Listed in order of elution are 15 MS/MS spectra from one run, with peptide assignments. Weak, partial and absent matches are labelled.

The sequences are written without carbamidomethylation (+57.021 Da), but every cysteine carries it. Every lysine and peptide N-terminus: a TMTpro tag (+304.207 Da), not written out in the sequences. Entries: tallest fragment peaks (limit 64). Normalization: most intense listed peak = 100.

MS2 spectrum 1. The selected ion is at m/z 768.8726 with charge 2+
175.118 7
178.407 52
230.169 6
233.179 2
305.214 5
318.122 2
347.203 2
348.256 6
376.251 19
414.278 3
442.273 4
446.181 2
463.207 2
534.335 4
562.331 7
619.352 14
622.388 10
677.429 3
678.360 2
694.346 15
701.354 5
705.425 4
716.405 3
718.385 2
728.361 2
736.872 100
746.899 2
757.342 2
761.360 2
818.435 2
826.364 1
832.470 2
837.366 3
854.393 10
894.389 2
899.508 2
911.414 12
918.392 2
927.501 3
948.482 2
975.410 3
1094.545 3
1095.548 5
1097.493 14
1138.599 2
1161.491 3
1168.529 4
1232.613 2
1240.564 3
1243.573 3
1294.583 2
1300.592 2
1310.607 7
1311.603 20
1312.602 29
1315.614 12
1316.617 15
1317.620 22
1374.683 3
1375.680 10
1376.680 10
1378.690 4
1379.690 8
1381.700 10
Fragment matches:
y1: 175.118
y3: 463.207
y7: 918.392
y8: 975.410
y9: 1161.491
b1: 376.251
b2: 562.331
b3: 619.352
b4: 716.405
b6: 927.501
y2-17: 318.122
y3-17: 446.181
y6-64: 757.342
y7-64: 854.393
y8-64: 911.414
y9-64: 1097.493
b8-64: 1138.599
a1: 348.256
a2: 534.335
a6: 899.508
precursor-64^2+: 736.872
cleaved tag: 305.214
Top hit: AWGPPNM(+15.99)QCR (confidence 90%)

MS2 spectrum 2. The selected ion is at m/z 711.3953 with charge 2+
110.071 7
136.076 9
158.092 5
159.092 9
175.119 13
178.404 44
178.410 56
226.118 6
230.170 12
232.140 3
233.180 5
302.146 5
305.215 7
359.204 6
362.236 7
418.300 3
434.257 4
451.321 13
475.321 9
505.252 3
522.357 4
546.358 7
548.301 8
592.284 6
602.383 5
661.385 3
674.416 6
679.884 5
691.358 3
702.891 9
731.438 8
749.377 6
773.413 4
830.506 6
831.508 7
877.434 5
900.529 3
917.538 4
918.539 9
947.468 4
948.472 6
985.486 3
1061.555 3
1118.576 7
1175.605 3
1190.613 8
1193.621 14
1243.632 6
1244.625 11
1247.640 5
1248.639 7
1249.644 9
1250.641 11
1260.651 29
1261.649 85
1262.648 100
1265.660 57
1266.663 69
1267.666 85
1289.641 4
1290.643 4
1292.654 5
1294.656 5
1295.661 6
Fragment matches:
y1: 175.119
y2: 232.140
y4: 505.252
y5: 592.284
y6: 691.358
y9: 947.468
b1: 362.236
b2: 475.321
b3: 546.358
b4: 674.416
b5: 731.438
b6: 830.506
b7: 917.538
y1-17: 158.092
y3-17: 302.146
Imm-W: 159.092
cleaved tag: 305.215
Top hit: GLAQGVSWSGR (confidence 90%)

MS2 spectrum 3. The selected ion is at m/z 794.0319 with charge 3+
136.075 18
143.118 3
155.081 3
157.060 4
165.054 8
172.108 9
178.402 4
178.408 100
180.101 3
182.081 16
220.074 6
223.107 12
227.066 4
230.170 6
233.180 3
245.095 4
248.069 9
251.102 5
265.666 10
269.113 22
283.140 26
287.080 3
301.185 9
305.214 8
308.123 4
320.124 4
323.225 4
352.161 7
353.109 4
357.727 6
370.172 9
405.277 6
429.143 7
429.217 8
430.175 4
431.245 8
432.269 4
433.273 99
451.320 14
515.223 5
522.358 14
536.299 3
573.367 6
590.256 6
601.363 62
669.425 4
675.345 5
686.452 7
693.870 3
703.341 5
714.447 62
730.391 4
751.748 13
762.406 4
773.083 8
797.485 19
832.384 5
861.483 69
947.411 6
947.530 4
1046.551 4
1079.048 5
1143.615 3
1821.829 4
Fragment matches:
y1: 182.081
y2: 269.113
y3: 429.143
b1: 433.273
b3: 601.363
b4: 714.447
b5: 861.483
b8: 1143.615
y2-18: 251.102
b5-64: 797.485
a1: 405.277
a3: 573.367
a4: 686.452
internal PG: 155.081
internal SC-28: 220.074
internal M(+15.99)P: 245.095
internal SC: 248.069
internal PGQ: 283.140
internal SYG: 308.123
internal PGQS: 370.172
internal PAIM(+15.99): 429.217
internal M(+15.99)PGQ: 430.175
internal PGQSYG: 590.256
Imm-Y: 136.075
cleaved tag: 305.214
Top hit: QPAIM(+15.99)PGQSYGLEDGSCSY (confidence 90%)

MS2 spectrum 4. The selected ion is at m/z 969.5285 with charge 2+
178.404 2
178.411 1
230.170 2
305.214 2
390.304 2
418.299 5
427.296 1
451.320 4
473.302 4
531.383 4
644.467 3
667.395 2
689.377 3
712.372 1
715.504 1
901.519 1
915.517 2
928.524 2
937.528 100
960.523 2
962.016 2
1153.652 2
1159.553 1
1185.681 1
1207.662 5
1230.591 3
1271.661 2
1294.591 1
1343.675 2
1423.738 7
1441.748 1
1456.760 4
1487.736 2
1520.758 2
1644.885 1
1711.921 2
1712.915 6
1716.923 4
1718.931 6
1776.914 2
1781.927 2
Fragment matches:
y1: 451.320
y3: 667.395
y9: 1294.591
y11: 1520.758
b1: 418.299
b2: 531.383
b3: 644.467
b4: 715.504
b9: 1271.661
b11: 1487.736
y8-64: 1159.553
y9-64: 1230.591
y10-64: 1343.675
y11-64: 1456.760
b9-64: 1207.662
b11-64: 1423.738
a1: 390.304
precursor-64^2+: 937.528
precursor-18^2+: 960.523
cleaved tag: 305.214
Top hit: ILIANTGM(+15.99)DTDK + a sodium ion in place of a proton (+21.982 Da) (site open) (confidence 40%); other (confidence 60%)

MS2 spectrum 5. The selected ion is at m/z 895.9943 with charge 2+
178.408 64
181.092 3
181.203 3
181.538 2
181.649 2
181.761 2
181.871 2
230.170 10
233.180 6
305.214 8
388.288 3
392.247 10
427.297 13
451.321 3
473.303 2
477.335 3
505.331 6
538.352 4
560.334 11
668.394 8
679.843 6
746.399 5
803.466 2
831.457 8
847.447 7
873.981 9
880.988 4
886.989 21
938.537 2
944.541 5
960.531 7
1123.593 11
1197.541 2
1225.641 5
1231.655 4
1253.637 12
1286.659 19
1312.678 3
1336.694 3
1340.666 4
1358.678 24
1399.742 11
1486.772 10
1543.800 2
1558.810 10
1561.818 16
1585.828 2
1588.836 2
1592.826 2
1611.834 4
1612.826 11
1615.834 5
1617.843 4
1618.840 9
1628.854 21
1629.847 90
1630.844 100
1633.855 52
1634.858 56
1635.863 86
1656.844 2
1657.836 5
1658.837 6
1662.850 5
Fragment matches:
y1: 451.321
y2: 538.352
y4: 746.399
y5: 847.447
y6: 960.531
y7: 1123.593
y8: 1286.659
y9: 1399.742
b1: 392.247
b2: 505.331
b3: 668.394
b4: 831.457
b5: 944.541
b8: 1253.637
b9: 1340.666
a2: 477.335
a4: 803.466
a8: 1225.641
a9: 1312.678
precursor-18^2+: 886.989
cleaved tag: 305.214
Top hit: SIYYITGESK + a sodium ion in place of a proton (+21.982 Da) (site open) (confidence 90%)

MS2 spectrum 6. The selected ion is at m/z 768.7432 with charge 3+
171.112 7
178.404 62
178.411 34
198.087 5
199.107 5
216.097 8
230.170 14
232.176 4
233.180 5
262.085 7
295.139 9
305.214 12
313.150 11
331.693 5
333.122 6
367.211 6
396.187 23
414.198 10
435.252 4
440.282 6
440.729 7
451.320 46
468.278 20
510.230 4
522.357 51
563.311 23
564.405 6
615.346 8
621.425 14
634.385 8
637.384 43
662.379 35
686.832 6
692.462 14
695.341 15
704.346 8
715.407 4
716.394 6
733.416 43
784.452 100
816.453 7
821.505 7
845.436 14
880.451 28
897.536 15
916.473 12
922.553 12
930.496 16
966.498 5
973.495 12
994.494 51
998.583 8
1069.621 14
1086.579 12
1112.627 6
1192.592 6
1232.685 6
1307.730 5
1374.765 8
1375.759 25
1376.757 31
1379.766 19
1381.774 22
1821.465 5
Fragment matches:
y1: 451.320
y2: 522.357
y3: 637.384
y4: 784.452
y5: 897.536
y6: 998.583
y7: 1112.627
b5: 880.451
b6: 994.494
b8: 1192.592
a6: 966.498
internal NPT-18: 295.139
internal NPT: 313.150
internal PTNT: 414.198
cleaved tag: 305.214
Top hit: NQVAM(+31.99)NPTNTIFDAK (confidence 85%); other (confidence 15%)

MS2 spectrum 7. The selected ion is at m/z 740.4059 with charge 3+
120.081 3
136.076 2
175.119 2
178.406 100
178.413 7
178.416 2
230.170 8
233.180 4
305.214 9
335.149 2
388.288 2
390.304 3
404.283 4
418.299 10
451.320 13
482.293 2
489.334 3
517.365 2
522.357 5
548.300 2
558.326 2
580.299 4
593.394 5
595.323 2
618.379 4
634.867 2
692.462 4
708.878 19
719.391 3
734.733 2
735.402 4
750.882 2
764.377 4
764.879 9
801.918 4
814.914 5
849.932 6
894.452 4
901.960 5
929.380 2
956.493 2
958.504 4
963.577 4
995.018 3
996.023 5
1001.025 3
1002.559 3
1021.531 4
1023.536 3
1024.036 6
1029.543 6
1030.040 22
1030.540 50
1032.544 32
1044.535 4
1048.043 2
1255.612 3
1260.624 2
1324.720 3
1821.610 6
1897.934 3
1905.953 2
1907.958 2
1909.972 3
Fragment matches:
y1: 451.320
y2: 522.357
y3: 593.394
y4: 692.462
b1: 418.299
b2: 489.334
b3: 618.379
a1: 390.304
precursor-17^3+: 734.733
cleaved tag: 305.214
Top hit: LAETQEEISAEVAAK with a sodium ion in place of a proton (+21.982 Da) (unlocalised) (confidence 40%); other (confidence 60%)

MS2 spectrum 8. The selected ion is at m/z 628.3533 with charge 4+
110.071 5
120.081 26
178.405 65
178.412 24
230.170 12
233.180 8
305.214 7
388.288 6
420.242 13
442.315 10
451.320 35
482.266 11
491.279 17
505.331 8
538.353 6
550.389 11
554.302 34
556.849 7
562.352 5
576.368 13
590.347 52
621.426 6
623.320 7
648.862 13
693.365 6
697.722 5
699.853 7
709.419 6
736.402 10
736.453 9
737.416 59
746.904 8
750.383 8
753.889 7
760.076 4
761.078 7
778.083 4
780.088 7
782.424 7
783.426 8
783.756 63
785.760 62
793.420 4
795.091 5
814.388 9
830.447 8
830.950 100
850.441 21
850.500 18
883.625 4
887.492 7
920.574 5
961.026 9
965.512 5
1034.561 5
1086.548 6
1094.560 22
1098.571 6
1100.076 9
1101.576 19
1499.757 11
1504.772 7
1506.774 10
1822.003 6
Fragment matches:
y1: 451.320
y2: 883.625
y2^2+: 442.315
y4^2+: 556.849
y7^2+: 746.904
y8^2+: 782.424
y9^2+: 830.950
y9^3+: 554.302
y10^2+: 887.492
y11^2+: 961.026
y13^3+: 697.722
b1: 420.242
b2: 491.279
b3: 590.347
b4: 737.416
b5: 850.500
a3: 562.352
a4: 709.419
Imm-F: 120.081
cleaved tag: 305.214
Top hit: DAVFIPAGWDNDKK and a sodium ion in place of a proton (+21.982 Da), position not fixed by the fragments (confidence 90%)

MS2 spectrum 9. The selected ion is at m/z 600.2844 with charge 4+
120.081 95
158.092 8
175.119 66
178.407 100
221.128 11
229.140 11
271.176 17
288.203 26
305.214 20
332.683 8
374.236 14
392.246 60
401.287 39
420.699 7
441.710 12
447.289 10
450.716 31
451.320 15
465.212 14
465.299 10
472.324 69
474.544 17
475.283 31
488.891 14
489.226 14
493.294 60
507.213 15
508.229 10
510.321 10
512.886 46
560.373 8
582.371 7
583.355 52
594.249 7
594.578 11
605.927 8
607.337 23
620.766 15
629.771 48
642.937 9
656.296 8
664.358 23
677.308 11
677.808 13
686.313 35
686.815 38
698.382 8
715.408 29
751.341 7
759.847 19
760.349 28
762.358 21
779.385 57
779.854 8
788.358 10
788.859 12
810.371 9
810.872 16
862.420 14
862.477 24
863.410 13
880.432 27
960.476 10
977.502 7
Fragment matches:
y1: 175.119
y2: 288.203
y3: 401.287
y4: 472.324
y6: 715.408
y7: 862.477
y8^2+: 508.229
y11^2+: 629.771
y12^2+: 686.313
y13^2+: 759.847
y14^2+: 810.371
b1: 392.246
b2: 493.294
b3: 607.337
b4: 664.358
b5: 779.385
b6: 880.432
y1-17: 158.092
y2-17: 271.176
y5-17: 583.355
y6-17: 698.382
y11-18^2+: 620.766
y12-18^2+: 677.308
y13-17^2+: 751.341
b2-18: 475.283
b5-17: 762.358
b6-18: 862.420
b6-17: 863.410
a2: 465.299
Imm-F: 120.081
cleaved tag: 305.214
y12-18^2+ 13C: 677.808
y12^2+ 13C: 686.815
y13^2+ 13C: 760.349
y14^2+ 13C: 810.872
Top hit: STNGDTFLGGEDFDQALLR plus a calcium ion in place of two protons (+37.947 Da), site not determined (confidence 90%)

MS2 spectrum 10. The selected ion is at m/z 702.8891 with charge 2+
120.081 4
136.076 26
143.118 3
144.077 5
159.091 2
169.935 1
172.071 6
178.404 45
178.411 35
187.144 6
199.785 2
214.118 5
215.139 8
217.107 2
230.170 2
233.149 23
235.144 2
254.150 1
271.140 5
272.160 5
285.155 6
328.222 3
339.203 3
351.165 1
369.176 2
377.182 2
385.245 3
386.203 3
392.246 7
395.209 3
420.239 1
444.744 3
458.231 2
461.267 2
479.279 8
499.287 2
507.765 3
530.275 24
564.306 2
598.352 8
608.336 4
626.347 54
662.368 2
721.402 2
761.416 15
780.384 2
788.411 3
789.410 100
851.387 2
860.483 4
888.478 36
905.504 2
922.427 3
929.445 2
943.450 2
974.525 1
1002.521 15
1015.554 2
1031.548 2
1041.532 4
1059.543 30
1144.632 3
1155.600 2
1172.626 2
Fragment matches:
y2: 233.149
b1: 392.246
b2: 479.279
b3: 626.347
b4: 789.410
b5: 888.478
b6: 1002.521
b7: 1059.543
b8: 1172.626
y2-18: 215.139
y3-18: 328.222
y4-18: 385.245
y5-18: 499.287
y7-18: 761.416
b2-18: 461.267
b3-18: 608.336
b7-18: 1041.532
b8-17: 1155.600
a3: 598.352
a5: 860.483
a6: 974.525
a7: 1031.548
a8: 1144.632
internal NG-28: 144.077
internal NG: 172.071
internal VN: 214.118
internal GLT-18: 254.150
internal VNG: 271.140
internal GLT: 272.160
internal NGL: 285.155
internal YVN: 377.182
internal NGLT: 386.203
Imm-F: 120.081
Imm-Y: 136.076
Top hit: SSFYVNGLTL (confidence 99%)

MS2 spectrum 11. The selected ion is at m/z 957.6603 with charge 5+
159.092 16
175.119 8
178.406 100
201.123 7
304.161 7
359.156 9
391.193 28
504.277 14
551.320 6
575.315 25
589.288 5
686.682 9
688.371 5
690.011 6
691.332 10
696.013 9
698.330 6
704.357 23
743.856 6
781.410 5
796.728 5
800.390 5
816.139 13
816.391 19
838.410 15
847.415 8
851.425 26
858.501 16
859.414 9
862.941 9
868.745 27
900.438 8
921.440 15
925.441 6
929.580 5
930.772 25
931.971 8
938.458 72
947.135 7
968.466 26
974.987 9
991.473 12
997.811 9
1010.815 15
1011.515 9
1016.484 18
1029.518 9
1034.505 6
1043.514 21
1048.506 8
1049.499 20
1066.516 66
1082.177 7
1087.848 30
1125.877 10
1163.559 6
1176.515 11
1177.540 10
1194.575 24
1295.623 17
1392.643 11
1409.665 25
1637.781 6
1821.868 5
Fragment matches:
y1: 175.119
y2: 304.161
y3: 391.193
y4: 504.277
y5: 575.315
y6: 704.357
y7: 851.425
y8: 938.458
y9: 1066.516
y10: 1194.575
y11: 1295.623
y12: 1409.665
y14: 1637.781
b10^2+: 688.371
b11^2+: 781.410
b12^2+: 862.941
b14^2+: 974.987
b15^2+: 1043.514
b15^3+: 696.013
b20^3+: 868.745
b21^3+: 930.772
b22^3+: 968.466
b24^3+: 1016.484
b25^3+: 1049.499
b26^3+: 1087.848
b28^3+: 1163.559
y8-17: 921.440
y9-18: 1048.506
y10-17: 1177.540
y12-17: 1392.643
b15-18^2+: 1034.505
internal LS: 201.123
internal SGVD: 359.156
Imm-W: 159.092
Top hit: QTGRPEM(+15.99)VVGWYHSHPGFGCWLSGVDINTQQSFEALSER picked at isotope +1 (confidence 98%)

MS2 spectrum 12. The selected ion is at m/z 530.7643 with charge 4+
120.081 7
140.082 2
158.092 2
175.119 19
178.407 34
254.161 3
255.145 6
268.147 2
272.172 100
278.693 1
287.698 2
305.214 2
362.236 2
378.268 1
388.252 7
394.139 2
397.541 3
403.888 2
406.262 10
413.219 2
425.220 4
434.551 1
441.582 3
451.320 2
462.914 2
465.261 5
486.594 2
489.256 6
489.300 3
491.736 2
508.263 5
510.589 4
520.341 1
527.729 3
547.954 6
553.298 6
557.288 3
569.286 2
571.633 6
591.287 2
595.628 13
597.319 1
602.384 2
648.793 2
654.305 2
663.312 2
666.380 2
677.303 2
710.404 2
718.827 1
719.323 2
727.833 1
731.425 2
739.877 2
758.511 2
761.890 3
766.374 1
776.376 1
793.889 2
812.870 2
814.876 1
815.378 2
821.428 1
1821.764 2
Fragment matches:
y1: 175.119
y2: 272.172
y5: 591.287
y11^2+: 663.312
y12^2+: 727.833
b1: 406.262
b2: 553.298
b3: 666.380
y1-17: 158.092
y2-18: 254.161
y2-17: 255.145
y11-18^2+: 654.305
y12-18^2+: 718.827
y12-17^2+: 719.323
b2-64: 489.300
b3-64: 602.384
b4-64: 731.425
a1: 378.268
Imm-F: 120.081
cleaved tag: 305.214
Top hit: TM(+15.99)LELINQLDGFDPR and a calcium ion in place of two protons (+37.947 Da), position not fixed by the fragments (confidence 90%)

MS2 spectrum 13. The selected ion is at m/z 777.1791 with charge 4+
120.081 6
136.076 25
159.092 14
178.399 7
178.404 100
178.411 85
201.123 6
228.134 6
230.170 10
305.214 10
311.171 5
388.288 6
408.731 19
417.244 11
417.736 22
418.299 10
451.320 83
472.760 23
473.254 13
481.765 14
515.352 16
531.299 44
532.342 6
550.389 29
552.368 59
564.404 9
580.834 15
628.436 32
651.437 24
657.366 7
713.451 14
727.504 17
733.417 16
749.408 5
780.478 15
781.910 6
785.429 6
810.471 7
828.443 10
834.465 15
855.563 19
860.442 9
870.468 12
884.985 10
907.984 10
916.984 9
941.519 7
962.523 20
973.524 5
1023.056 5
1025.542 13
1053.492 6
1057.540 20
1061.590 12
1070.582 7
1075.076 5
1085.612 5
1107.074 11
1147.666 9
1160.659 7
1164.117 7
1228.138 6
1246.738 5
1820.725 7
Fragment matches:
y1: 451.320
y2: 552.368
y3: 651.437
y4: 780.478
y9^2+: 657.366
y13^2+: 860.442
y14^2+: 916.984
y15^2+: 973.524
y16^2+: 1023.056
b1: 418.299
b2: 532.342
b4: 733.417
b5: 834.465
b6: 962.523
b7: 1061.590
b8: 1160.659
y13-64^2+: 828.443
y14-64^2+: 884.985
y14-18^2+: 907.984
cleaved tag: 305.214
Top hit: LNSNTQVVLLSATM(+15.99)PSDVLEVTK, carrying a sodium ion in place of a proton (+21.982 Da) at an undetermined site (confidence 90%)

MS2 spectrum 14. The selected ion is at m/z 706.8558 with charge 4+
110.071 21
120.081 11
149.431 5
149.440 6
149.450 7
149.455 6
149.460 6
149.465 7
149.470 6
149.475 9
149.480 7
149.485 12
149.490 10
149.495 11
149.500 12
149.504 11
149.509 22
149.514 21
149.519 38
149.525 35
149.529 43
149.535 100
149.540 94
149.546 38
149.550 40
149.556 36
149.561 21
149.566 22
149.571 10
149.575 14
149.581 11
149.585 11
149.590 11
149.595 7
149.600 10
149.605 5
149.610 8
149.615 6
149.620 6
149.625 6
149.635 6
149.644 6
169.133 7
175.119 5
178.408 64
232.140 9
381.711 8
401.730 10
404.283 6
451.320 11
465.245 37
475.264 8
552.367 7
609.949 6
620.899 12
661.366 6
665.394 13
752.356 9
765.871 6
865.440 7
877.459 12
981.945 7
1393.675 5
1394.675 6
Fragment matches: none
Top hit: unknown

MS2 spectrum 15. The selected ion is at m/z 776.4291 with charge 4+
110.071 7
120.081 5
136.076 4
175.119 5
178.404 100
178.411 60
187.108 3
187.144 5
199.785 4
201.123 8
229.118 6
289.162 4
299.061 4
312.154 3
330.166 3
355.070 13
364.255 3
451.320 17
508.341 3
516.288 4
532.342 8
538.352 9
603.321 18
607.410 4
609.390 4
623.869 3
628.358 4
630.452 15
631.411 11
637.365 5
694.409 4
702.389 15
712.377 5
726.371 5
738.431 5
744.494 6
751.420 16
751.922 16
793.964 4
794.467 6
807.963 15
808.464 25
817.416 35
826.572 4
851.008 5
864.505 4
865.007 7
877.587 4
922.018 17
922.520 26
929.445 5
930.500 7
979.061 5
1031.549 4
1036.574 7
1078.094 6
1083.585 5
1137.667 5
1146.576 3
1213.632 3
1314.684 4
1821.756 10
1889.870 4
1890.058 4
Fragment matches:
y1: 175.119
y2: 289.162
y4: 516.288
y5: 603.321
y6: 702.389
y7: 817.416
y8: 930.500
y9: 1031.549
y10: 1146.576
b2: 532.342
b3: 631.411
b4: 744.494
b9^2+: 637.365
b11^2+: 751.420
b12^2+: 807.963
b13^2+: 864.505
b14^2+: 922.018
b9-18^2+: 628.358
b17-17^2+: 1078.094
internal LDT-18: 312.154
internal LDT: 330.166
Imm-H: 110.071
Imm-F: 120.081
b11^2+ 13C: 751.922
b12^2+ 13C: 808.464
b13^2+ 13C: 865.007
b14^2+ 13C: 922.520
Top hit: NLVLTGFSHIDLIDLDTIDVSNLNR picked at isotope +1 (confidence 99%)

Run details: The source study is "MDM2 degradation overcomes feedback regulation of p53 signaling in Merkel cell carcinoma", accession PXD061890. The sample was prepared from Homo sapiens. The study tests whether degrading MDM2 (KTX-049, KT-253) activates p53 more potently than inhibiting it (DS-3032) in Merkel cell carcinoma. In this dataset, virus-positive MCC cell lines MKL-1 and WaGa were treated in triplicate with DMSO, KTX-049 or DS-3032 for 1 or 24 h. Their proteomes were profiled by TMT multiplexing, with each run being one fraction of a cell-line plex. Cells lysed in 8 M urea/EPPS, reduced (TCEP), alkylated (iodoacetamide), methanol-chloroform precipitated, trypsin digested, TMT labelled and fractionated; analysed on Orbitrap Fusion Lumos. Enzyme: trypsin. Instrument: Orbitrap Fusion Lumos (fragmentation by HCD).